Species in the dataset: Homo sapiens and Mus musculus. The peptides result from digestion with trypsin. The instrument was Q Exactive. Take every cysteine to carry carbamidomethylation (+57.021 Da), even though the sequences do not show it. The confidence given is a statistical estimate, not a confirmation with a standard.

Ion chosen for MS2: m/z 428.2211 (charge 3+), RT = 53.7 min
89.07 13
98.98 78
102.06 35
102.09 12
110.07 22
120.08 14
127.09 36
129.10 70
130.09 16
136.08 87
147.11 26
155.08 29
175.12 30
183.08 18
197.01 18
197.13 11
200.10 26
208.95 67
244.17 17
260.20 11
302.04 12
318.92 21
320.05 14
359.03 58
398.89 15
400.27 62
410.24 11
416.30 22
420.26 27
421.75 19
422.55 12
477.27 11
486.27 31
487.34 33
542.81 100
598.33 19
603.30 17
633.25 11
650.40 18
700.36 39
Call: KEDMEYALRK (confidence 90%)
Chemical formula: C55H91N15O18S
Matched intensity: 28%
Peak annotations: [(136.08, "Imm-Y"), (129.10, "y1-H2O"), (102.06, "Imm-E"), (487.34, "y4"), (147.11, "y1"), (416.30, "y3"), (650.40, "y5"), (130.09, "y1-NH3"), (422.55, "parent-NH3(3+)"), (633.25, "b5")]